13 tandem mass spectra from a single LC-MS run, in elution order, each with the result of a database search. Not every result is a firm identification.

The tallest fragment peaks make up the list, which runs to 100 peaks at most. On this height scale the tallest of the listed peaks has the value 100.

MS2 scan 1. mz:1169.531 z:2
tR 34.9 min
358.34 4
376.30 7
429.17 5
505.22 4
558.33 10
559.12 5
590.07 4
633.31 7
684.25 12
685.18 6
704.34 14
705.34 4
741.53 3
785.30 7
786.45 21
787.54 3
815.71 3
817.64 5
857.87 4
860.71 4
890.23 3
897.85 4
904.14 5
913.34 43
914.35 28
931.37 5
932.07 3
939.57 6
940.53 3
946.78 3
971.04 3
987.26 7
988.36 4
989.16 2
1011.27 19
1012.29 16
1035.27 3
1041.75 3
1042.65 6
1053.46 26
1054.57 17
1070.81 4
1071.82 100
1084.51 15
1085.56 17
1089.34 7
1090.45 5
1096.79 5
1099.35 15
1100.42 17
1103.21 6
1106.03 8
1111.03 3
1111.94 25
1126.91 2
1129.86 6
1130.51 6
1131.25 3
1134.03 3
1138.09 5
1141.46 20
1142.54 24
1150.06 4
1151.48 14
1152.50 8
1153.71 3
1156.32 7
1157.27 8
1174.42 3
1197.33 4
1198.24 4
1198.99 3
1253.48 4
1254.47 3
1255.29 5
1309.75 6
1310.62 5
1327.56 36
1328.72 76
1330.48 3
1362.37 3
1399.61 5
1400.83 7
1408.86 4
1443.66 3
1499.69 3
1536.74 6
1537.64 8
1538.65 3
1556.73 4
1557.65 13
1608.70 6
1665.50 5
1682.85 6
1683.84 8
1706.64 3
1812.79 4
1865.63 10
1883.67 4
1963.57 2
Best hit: [TMT6plex]-GAAEGS[Phospho]GGDGEGPPGEAGAEK[TMT6plex]
Confidence: secure, 99%
From protein: Homeobox protein Hox-D11 (HOXD11, P31277)
Labelled peaks: 376.30 -> y1, 429.17 -> b3, 505.22 -> y2, 558.33 -> b4, 633.31 -> y4, 684.25 -> b6-H3PO4, 685.18 -> b6-H3PO4 M+1, 704.34 -> y5, 705.34 -> y5 M+1, 913.34 -> b9-H3PO4, 914.35 -> b9-H3PO4 M+1, 1011.27 -> b9, 1012.29 -> b9 M+1, 1084.51 -> y9, 1099.35 -> b11-H3PO4, 1141.46 -> y10, 1156.32 -> b12-H3PO4, 1197.33 -> b11, 1198.24 -> b11 M+1, 1253.48 -> b13-H3PO4, 1327.56 -> y12, 1499.69 -> y14, 1536.74 -> b16-H3PO4, 1556.73 -> y15, 1682.85 -> y17-H3PO4, 1706.64 -> y16-NH3

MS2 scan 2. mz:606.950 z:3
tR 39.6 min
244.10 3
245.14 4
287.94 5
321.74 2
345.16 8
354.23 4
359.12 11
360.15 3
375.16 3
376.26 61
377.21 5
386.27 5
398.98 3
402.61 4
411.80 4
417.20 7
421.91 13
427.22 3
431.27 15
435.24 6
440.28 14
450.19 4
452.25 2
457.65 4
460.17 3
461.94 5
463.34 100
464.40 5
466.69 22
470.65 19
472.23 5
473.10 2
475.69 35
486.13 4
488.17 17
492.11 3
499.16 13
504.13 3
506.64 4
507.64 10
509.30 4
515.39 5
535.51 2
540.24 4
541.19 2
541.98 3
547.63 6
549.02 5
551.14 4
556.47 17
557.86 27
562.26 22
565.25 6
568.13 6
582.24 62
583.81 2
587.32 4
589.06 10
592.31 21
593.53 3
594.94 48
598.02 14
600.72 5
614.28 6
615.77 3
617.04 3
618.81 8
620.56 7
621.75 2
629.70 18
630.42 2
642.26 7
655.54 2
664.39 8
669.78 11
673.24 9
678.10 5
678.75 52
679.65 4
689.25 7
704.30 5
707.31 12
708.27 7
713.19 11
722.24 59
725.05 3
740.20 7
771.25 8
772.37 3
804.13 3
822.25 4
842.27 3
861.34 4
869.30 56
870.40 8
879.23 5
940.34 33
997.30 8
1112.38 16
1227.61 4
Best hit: [TMT6plex]-TES[Phospho]LEAGDDESK[TMT6plex]
Confidence: probable, 85%
Close rivals: [TMT6plex]-T[Phospho]ESLEAGDDESK[TMT6plex] (outside chance, 15%)
Localization is not certain.
From protein: Isoform 2 of Zinc finger CCCH domain-containing protein 13 (ZC3H13, Q5T200-2)
Labelled peaks, taking the likeliest candidate: 359.12 -> y1-NH3, 360.15 -> y1-NH3 M+1, 376.26 -> y1, 377.21 -> y1 M+1, 421.91 -> b6-H3PO4²⁺, 431.27 -> y6-H2O²⁺, 440.28 -> y6²⁺, 450.19 -> b7-H3PO4²⁺, 460.17 -> b2, 463.34 -> y2, 464.40 -> y2 M+1, 466.69 -> y7-H2O²⁺, 470.65 -> b6²⁺, 475.69 -> y7²⁺, 499.16 -> b7²⁺, 507.64 -> b8-H3PO4²⁺, 540.24 -> y8²⁺, 565.25 -> b9-H3PO4²⁺, 592.31 -> y3, 629.70 -> b10-H3PO4²⁺, 642.26 -> b4-H3PO4, 669.78 -> b10-H2O²⁺, 673.24 -> b11-H3PO4²⁺, 678.75 -> b10²⁺, 707.31 -> y4, 708.27 -> y4 M+1, 713.19 -> b11-H2O²⁺, 722.24 -> b11²⁺ or b4-H2O, 740.20 -> b4, 771.25 -> b5-H3PO4, 772.37 -> b5-H3PO4 M+1, 822.25 -> y5, 869.30 -> b5, 870.40 -> b5 M+1, 940.34 -> b6, 997.30 -> b7, 1112.38 -> b8

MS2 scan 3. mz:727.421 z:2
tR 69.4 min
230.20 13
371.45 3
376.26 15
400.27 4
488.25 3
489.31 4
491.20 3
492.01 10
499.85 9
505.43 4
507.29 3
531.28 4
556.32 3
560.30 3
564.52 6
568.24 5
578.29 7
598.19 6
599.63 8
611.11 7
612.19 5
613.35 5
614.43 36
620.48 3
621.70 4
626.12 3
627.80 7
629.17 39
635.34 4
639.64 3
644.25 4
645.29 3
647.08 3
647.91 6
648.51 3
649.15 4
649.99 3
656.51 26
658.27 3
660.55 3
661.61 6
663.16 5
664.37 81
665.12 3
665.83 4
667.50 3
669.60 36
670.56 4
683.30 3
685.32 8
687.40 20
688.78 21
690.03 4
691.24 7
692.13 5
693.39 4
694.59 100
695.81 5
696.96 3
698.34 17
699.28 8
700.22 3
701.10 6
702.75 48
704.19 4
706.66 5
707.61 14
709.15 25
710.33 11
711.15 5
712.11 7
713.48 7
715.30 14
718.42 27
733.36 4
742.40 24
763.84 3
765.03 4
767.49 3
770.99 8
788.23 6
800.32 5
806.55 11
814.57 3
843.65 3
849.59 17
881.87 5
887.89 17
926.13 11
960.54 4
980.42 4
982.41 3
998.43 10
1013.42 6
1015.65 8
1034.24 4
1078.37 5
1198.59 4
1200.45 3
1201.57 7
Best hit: [TMT6plex]-LGMT[Phospho]PIRK[TMT6plex]
Confidence: secure, 98%
From protein: Structural maintenance of chromosomes flexible hinge domain-containing protein 1 (SMCHD1, A6NHR9)
Labelled peaks: 376.26 -> y1, 400.27 -> b2, 531.28 -> b3, 614.43 -> b4-H3PO4, 718.42 -> precursor-H2O²⁺, 742.40 -> y4

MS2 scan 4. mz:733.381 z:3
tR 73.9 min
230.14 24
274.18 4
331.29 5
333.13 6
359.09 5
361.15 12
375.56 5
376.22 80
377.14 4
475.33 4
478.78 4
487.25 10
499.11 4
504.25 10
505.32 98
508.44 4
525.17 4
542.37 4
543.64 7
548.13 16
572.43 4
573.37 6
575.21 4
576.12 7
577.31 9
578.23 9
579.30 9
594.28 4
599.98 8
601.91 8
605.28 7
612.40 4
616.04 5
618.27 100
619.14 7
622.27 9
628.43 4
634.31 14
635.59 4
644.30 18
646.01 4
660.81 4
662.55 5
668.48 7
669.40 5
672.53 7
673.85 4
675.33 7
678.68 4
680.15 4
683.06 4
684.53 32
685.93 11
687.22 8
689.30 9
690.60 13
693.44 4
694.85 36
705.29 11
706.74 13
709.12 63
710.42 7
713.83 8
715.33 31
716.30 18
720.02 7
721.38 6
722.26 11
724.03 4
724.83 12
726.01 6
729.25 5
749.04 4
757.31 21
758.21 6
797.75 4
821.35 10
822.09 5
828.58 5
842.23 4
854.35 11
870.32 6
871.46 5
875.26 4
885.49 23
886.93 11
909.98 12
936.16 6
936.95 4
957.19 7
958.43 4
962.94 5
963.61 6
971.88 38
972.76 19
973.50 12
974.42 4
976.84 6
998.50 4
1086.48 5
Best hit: [TMT6plex]-TNQAILSQLYQS[Phospho]PNRR
Confidence: probable, 90%
From protein: ELAV-like protein 2 (ELAVL2, Q12926)
Labelled peaks: 548.13 -> y8-H2O²⁺, 573.37 -> b3, 644.30 -> b4, 709.12 -> y5, 757.31 -> b5, 758.21 -> b5 M+1, 870.32 -> b6, 885.49 -> b14-H3PO4²⁺ or y15-H3PO4²⁺, 963.61 -> b15-H3PO4²⁺

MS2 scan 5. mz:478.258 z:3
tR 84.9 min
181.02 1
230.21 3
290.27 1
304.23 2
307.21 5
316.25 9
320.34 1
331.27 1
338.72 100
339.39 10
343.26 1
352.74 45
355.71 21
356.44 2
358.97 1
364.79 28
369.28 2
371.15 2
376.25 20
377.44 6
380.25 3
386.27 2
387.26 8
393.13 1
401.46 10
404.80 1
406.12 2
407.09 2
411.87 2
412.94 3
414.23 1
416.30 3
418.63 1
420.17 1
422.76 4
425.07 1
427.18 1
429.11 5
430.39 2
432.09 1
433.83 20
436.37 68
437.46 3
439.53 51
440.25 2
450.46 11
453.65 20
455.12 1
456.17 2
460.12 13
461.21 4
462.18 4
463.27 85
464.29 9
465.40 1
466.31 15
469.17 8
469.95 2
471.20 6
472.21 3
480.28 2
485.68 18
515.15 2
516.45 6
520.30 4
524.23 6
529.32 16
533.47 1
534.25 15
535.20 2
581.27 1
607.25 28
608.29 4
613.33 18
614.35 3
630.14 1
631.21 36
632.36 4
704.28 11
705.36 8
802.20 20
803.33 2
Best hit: [TMT6plex]-FFT[Phospho]PPASK[TMT6plex]
Confidence: secure, 99%
From protein: Protein virilizer homolog (VIRMA, Q69YN4)
Labelled peaks: 316.25 -> y4²⁺, 352.74 -> b4-H3PO4²⁺, 355.71 -> y5-H2O²⁺, 364.79 -> y5²⁺, 376.25 -> y1, 377.44 -> y1 M+1, 401.46 -> b5-H3PO4²⁺ or b4²⁺, 450.46 -> b5²⁺, 463.27 -> y2, 464.29 -> y2 M+1, 485.68 -> b6²⁺, 524.23 -> b2, 534.25 -> y3, 535.20 -> y3 M+1, 607.25 -> b3-H3PO4, 608.29 -> b3-H3PO4 M+1, 613.33 -> y4-H2O, 614.35 -> y4-H2O M+1, 631.21 -> y4, 632.36 -> y4 M+1, 704.28 -> b4-H3PO4, 802.20 -> b4, 803.33 -> b4 M+1

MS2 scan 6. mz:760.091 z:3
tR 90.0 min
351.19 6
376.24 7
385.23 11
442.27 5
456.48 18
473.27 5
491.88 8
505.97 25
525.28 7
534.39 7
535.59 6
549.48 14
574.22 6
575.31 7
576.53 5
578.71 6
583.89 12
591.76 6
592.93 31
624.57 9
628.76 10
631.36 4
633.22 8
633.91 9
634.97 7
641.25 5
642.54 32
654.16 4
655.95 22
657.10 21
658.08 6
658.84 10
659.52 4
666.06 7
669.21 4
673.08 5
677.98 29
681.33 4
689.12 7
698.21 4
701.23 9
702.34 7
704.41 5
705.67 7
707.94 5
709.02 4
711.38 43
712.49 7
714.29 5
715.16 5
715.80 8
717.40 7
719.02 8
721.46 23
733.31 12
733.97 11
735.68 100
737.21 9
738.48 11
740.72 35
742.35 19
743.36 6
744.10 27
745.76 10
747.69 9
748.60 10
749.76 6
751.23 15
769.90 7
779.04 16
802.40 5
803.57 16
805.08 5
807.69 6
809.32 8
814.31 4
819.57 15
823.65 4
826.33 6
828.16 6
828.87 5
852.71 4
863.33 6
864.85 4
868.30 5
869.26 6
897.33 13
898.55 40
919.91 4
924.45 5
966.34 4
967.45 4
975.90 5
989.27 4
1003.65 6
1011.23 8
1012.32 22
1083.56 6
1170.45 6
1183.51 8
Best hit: [TMT6plex]-NK[TMT6plex]PLVSSVADSVAS[Phospho]PLR
Confidence: probable, 95%
From protein: Teashirt homolog 1 (TSHZ1, Q6ZSZ6)
Labelled peaks: 385.23 -> y3, 456.48 -> b4²⁺, 505.97 -> b5²⁺, 525.28 -> y5-H3PO4, 549.48 -> b6²⁺, 592.93 -> b7²⁺, 642.54 -> b8²⁺, 677.98 -> b9²⁺, 711.38 -> y7-H3PO4, 712.49 -> y7-H3PO4 M+1, 735.68 -> b10²⁺, 740.72 -> y14²⁺ or y15-H3PO4²⁺, 779.04 -> b11²⁺, 809.32 -> y7, 819.57 -> b12-H2O²⁺, 898.55 -> b14-H3PO4²⁺, 924.45 -> y8, 1003.65 -> b16-H3PO4²⁺, 1083.56 -> y11-H3PO4

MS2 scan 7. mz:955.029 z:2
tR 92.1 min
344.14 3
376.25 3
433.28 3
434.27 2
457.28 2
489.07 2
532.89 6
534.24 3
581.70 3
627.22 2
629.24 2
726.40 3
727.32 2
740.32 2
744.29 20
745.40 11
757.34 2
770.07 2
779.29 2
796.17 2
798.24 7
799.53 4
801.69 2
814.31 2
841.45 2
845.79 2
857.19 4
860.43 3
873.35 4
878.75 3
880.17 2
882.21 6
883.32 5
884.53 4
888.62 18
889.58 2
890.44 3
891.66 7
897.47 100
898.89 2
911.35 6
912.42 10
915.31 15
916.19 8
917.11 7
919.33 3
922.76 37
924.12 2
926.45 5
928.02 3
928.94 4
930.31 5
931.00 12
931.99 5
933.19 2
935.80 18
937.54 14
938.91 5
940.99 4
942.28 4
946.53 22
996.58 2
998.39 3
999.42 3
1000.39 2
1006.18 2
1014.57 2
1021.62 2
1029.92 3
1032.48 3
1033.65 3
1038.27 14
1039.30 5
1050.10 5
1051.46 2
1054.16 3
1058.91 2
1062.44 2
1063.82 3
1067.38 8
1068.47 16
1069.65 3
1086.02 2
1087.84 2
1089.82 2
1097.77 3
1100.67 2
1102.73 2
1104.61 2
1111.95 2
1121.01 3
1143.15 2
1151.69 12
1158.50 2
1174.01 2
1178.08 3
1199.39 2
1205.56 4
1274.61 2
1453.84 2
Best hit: [TMT6plex]-NIGNGIISS[Phospho]PLTGK[TMT6plex]
Confidence: uncertain, 60%
Close rivals: [TMT6plex]-NIGNGIIS[Phospho]SPLTGK[TMT6plex] (outside chance, 30%)
Localization is not certain.
From protein: Ubiquitin carboxyl-terminal hydrolase 36 (USP36, Q9P275)
Labelled peaks, taking the likeliest candidate: 344.14 -> b1, 376.25 -> y1, 433.28 -> y2, 534.24 -> y3, 629.24 -> y4-H2O, 726.40 -> y5-H2O, 744.29 -> y5, 745.40 -> y5 M+1, 798.24 -> b6, 1067.38 -> b9-H3PO4

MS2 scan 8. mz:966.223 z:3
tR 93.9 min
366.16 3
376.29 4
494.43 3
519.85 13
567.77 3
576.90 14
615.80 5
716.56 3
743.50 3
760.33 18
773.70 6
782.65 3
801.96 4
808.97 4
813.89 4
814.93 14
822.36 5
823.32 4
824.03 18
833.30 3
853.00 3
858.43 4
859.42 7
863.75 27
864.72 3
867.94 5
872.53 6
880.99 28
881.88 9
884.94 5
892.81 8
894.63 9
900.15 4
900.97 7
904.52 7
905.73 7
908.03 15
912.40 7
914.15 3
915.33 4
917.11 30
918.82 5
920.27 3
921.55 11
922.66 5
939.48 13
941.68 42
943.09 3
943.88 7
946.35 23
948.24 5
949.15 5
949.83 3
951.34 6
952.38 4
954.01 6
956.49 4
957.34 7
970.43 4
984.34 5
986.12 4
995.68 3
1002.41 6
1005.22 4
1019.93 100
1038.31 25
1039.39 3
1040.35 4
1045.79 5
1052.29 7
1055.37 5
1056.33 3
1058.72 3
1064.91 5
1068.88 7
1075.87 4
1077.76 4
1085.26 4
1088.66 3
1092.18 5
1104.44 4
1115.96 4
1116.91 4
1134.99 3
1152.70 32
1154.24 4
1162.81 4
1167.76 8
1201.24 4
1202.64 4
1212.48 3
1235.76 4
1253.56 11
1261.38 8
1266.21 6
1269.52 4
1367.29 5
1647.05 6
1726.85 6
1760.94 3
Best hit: [TMT6plex]-K[TMT6plex]RPES[Phospho]PPSILTPPVVPTADK[TMT6plex]
Confidence: secure, 99%
From protein: Protein AF-17 (MLLT6, P55198)
Labelled peaks: 376.29 -> y1, 519.85 -> b5-H3PO4²⁺, 576.90 -> y9²⁺, 743.50 -> b2, 760.33 -> y5, 824.03 -> b11-H3PO4²⁺ or y14-NH3²⁺, 859.42 -> y6, 880.99 -> y15²⁺, 921.55 -> b12²⁺, 941.68 -> a4 or y7-NH3, 1019.93 -> b14²⁺ or b15-H3PO4²⁺, 1152.70 -> y9, 1253.56 -> y10, 1261.38 -> b19²⁺, 1760.94 -> y15

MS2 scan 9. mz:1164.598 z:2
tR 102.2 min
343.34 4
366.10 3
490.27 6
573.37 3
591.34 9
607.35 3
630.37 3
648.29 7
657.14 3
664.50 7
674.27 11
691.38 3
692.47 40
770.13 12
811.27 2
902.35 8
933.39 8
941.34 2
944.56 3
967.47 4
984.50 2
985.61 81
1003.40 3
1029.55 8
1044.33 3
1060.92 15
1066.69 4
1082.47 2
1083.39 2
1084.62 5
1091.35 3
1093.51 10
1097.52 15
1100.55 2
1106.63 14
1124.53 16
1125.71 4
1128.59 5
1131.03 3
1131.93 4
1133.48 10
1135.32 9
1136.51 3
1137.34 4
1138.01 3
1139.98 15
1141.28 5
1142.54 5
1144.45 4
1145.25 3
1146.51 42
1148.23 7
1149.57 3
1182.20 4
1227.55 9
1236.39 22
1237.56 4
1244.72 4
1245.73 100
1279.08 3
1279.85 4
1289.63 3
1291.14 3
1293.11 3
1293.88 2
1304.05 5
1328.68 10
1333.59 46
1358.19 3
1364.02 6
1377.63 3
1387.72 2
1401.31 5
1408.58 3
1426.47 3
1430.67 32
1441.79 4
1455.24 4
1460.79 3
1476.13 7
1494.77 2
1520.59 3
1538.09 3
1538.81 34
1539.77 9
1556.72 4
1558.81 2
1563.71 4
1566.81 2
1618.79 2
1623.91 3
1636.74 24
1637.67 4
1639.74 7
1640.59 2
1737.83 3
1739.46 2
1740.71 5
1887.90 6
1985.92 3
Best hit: [TMT6plex]-IFTTPLT[Phospho]PSQYYSGSK[TMT6plex]
Confidence: secure, 99%
From protein: Centromere protein F (CENPF, P49454)
Labelled peaks: 343.34 -> b1, 490.27 -> b2, 573.37 -> b3-H2O, 591.34 -> b3, 607.35 -> y4, 664.50 -> a4, 674.27 -> b4-H2O, 692.47 -> b4, 933.39 -> y6, 985.61 -> b7-H3PO4, 1082.47 -> b8-H3PO4, 1227.55 -> y9-H2O, 1245.73 -> y9, 1328.68 -> y10-H3PO4, 1377.63 -> b10-H2O, 1408.58 -> y10-H2O, 1426.47 -> y10, 1441.79 -> y11-H3PO4, 1460.79 -> b11-H3PO4, 1538.81 -> y12-H3PO4, 1558.81 -> b11, 1618.79 -> y12-H2O, 1623.91 -> b12-H3PO4, 1636.74 -> y12, 1637.67 -> y12 M+1, 1639.74 -> y13-H3PO4, 1640.59 -> y13-H3PO4 M+1, 1737.83 -> y13, 1887.90 -> y15-H3PO4, 1985.92 -> y15

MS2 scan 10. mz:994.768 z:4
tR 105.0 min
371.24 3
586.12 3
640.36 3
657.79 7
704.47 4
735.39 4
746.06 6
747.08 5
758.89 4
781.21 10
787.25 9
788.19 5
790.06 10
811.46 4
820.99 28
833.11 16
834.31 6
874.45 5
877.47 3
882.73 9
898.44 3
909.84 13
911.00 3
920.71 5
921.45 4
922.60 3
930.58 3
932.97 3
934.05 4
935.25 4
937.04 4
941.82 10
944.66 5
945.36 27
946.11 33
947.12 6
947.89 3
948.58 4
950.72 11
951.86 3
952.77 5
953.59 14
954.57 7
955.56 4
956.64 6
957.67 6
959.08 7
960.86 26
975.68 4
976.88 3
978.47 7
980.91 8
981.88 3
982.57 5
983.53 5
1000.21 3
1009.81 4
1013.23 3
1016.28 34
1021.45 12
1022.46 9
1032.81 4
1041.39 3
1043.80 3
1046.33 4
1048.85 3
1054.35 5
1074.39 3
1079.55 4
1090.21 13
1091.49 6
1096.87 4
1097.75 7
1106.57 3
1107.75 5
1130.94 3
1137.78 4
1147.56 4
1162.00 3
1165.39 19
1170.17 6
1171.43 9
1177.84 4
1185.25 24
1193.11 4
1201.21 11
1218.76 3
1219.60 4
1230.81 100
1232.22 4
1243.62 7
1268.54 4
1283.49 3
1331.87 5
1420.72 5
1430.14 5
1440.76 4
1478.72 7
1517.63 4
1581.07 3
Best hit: [TMT6plex]-TVPLFPHPPVPSLSTSESK[TMT6plex]PPPQPS[Phospho]PPTS[Phospho]PVR
Confidence: favoured, 75%
Close rivals: [TMT6plex]-TVPLFPHPPVPSLSTSESK[TMT6plex]PPPQPS[Phospho]PPT[Phospho]SPVR (outside chance, 5%)
Localization is not certain.
From protein: Pleckstrin homology domain-containing family A member 7 (PLEKHA7, Q6IQ23)
Labelled peaks, taking the likeliest candidate: 640.36 -> b4, 787.25 -> b5, 788.19 -> b5 M+1, 833.11 -> y7, 953.59 -> y24³⁺, 1000.21 -> y8, 1016.28 -> b25-H3PO4³⁺, 1021.45 -> b7, 1022.46 -> b7 M+1, 1230.81 -> b19²⁺

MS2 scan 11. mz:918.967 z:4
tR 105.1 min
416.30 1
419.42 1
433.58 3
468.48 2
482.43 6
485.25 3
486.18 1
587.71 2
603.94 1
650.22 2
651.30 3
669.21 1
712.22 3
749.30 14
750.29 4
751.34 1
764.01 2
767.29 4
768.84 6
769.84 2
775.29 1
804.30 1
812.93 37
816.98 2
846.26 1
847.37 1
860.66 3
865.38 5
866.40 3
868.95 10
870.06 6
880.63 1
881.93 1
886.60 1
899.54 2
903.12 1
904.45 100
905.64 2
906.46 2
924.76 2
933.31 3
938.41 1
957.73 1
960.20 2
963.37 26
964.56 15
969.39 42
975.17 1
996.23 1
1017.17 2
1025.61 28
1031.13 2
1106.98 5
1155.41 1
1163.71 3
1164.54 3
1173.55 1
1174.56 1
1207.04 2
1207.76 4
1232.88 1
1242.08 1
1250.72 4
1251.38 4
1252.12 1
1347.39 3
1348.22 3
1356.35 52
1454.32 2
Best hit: [TMT6plex]-SVS[Phospho]PSPVPLSSNYIAQISNGQQLMSQPQLHR
Confidence: probable, 85%
Close rivals: [TMT6plex]-SVSPS[Phospho]PVPLSSNYIAQISNGQQLMSQPQLHR (outside chance, 10%)
Localization is not certain.
From protein: Kinesin-like protein KIF23 (KIF23, Q02241)
Labelled peaks, taking the likeliest candidate: 485.25 -> b3-H3PO4, 486.18 -> b3-H3PO4 M+1, 749.30 -> b5-H2O, 750.29 -> b5-H2O M+1, 767.29 -> b5, 768.84 -> y13²⁺, 868.95 -> y15²⁺, 904.45 -> y24³⁺, 963.37 -> b7, 964.56 -> b7 M+1, 969.39 -> b16²⁺ or y26³⁺, 1025.61 -> b17²⁺, 1163.71 -> y20²⁺, 1207.04 -> y21²⁺, 1250.72 -> y22²⁺

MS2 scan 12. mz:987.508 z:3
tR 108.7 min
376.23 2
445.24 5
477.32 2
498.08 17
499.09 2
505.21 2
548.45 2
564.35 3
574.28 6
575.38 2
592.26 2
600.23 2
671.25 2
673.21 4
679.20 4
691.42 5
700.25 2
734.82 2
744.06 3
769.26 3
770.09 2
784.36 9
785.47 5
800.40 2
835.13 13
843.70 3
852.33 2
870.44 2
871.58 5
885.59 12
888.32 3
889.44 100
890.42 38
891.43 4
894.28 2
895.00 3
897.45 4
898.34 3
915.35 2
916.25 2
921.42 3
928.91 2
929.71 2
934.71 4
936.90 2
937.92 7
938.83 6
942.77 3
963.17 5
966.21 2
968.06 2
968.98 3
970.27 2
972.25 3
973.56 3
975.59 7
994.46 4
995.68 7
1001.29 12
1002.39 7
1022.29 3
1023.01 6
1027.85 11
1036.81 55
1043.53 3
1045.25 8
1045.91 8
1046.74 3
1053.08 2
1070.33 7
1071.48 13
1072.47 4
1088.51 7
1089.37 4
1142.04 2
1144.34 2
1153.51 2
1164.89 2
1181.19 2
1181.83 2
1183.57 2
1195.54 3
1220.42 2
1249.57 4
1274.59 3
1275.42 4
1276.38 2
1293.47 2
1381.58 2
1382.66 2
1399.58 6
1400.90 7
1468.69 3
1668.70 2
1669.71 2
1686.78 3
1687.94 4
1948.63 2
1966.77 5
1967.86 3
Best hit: [TMT6plex]-QFS[Phospho]PTMSPTLSSITQGVPLDTSK[TMT6plex]
Confidence: favoured, 75%
Close rivals: [TMT6plex]-QFSPT[Phospho]MSPTLSSITQGVPLDTSK[TMT6plex] (outside chance, 15%)
Localization is not certain.
From protein: CREB-regulated transcription coactivator 2 (CRTC2, Q53ET0)
Labelled peaks, taking the likeliest candidate: 376.23 -> y1, 505.21 -> b2, 564.35 -> y3, 574.28 -> b3-H3PO4, 575.38 -> b3-H3PO4 M+1, 671.25 -> b4-H3PO4, 679.20 -> y4, 769.26 -> b4, 770.09 -> b4 M+1, 835.13 -> b13-H2O²⁺, 852.33 -> b5-H2O, 885.59 -> b14-H2O²⁺, 889.44 -> y6, 890.42 -> y6 M+1, 936.90 -> y16²⁺, 937.92 -> b16-H3PO4²⁺, 1001.29 -> b6, 1002.39 -> b6 M+1, 1027.85 -> b17-H2O²⁺ or b17-NH3²⁺, 1036.81 -> b17²⁺, 1045.91 -> y18²⁺, 1070.33 -> b7-H2O, 1071.48 -> b7-NH3, 1072.47 -> b7-NH3 M+1, 1088.51 -> b7, 1089.37 -> b7 M+1, 1249.57 -> b21²⁺, 1274.59 -> y10, 1399.58 -> b10, 1668.70 -> b13-H2O, 1686.78 -> b13

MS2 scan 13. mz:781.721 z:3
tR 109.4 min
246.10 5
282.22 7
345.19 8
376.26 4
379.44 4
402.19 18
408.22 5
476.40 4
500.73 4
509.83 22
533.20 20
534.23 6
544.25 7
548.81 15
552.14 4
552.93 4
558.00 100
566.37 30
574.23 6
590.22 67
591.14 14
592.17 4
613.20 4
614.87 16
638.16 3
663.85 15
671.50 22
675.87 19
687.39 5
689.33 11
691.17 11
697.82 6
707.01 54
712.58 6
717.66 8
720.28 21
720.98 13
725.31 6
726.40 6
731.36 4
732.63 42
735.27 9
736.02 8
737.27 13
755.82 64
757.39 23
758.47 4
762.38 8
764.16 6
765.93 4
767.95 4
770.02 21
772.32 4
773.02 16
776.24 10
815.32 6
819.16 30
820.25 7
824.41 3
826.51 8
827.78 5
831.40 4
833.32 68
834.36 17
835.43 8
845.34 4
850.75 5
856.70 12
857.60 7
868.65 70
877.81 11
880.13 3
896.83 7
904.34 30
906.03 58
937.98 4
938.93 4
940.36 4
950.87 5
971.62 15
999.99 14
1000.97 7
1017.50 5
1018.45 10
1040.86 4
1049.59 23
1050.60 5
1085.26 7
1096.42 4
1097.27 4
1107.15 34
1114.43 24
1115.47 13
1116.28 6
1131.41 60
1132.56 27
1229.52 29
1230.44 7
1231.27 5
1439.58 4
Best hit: [TMT6plex]-GWAFGSNS[Phospho]LPIAGSVGMGVAR
Confidence: favoured, 70%
Close rivals: [TMT6plex]-GWAFGS[Phospho]NSLPIAGSVGMGVAR (outside chance, 30%)
Localization is not certain.
From protein: Protein Smaug homolog 2 (SAMD4B, Q5PRF9)
Labelled peaks, taking the likeliest candidate: 246.10 -> y2, 345.19 -> y3, 402.19 -> y4, 533.20 -> y5, 534.23 -> y5 M+1, 544.25 -> b3, 548.81 -> y12-H2O²⁺, 558.00 -> y12²⁺, 590.22 -> y6, 591.14 -> y6 M+1, 663.85 -> b10²⁺, 671.50 -> b11-H3PO4²⁺, 689.33 -> y7, 691.17 -> b4, 697.82 -> y14²⁺, 707.01 -> b12-H3PO4²⁺, 720.28 -> b11²⁺, 735.27 -> b13-H3PO4²⁺, 755.82 -> b12²⁺, 776.24 -> y8, 815.32 -> y9-H2O, 819.16 -> b14-H2O²⁺, 827.78 -> b14²⁺, 833.32 -> y9, 834.36 -> y9 M+1, 868.65 -> b15-H2O²⁺, 877.81 -> b15²⁺, 904.34 -> y10, 906.03 -> b16²⁺, 950.87 -> b18-H3PO4²⁺, 971.62 -> b17²⁺, 999.99 -> b18²⁺, 1017.50 -> y11, 1018.45 -> b8-H3PO4, 1049.59 -> b19²⁺, 1114.43 -> y12, 1115.47 -> y12 M+1, 1131.41 -> b9-H3PO4, 1132.56 -> b9-H3PO4 M+1, 1229.52 -> b9, 1230.44 -> b9 M+1, 1439.58 -> b11

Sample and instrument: Taxon: Homo sapiens. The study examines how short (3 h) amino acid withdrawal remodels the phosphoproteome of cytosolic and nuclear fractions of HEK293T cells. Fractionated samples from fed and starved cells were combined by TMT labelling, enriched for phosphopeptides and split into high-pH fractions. The digestion used trypsin. Which instrument and fragmentation? Orbitrap Fusion Lumos and CID. The fragment scans are low resolution (about ±0.5 m/z).